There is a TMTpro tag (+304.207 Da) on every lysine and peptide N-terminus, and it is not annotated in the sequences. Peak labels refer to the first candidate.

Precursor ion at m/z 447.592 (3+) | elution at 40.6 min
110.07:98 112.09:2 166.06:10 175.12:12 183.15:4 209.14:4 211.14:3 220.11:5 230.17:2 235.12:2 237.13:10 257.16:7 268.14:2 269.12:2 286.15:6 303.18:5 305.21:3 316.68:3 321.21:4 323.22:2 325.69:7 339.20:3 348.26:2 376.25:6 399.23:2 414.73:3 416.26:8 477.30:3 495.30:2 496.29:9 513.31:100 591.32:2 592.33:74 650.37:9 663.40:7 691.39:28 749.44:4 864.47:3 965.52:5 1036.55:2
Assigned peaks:
m/z 513.31: y4
m/z 110.07: H immonium
m/z 592.33: b3
m/z 691.39: b4
m/z 175.12: y1
m/z 237.13: int. VH
m/z 650.37: y5
m/z 496.29: y4-NH3
m/z 416.26: y3
m/z 325.69: y5 2+
m/z 663.40: a4
m/z 257.16: y4 2+
m/z 376.25: b1
m/z 286.15: y2-NH3
m/z 965.52: y8
m/z 303.18: y2
m/z 183.15: int. PL-CO
m/z 749.44: y6
m/z 209.14: int. VH-CO
m/z 339.20: int. PLQ
m/z 477.30: b2
m/z 864.47: y7
m/z 305.21: intact tag
m/z 414.73: b5 2+
m/z 211.14: int. PL
m/z 495.30: y4-H2O
m/z 399.23: y3-NH3
m/z 112.09: R-NH3 immonium
m/z 235.12: int. HP
m/z 348.26: a1
Proposed sequence: ATDVHPLQR, firm
Elemental formula: C52[13C]7H98N16[15N]2O17
Monoisotopic mass: 1339.7533 Da
Share of listed intensity explained: 93%
Bonds covered: 8 of 8
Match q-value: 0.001
Protein: Helicase SRCAP (SRCAP, Q6ZRS2)
Protein positions: 932-940
Organism: Homo sapiens
Precursor neutral mass: 1339.754 Da
Stretches of unproven order: none

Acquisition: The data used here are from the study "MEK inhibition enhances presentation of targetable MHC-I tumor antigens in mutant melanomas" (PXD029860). The specimen is from Homo sapiens. Conditions of this sample: strain: SK-MEL-28; material: melanoma cells. Cleaved with trypsin. Instrument: Orbitrap Exploris 480 (fragmentation by HCD).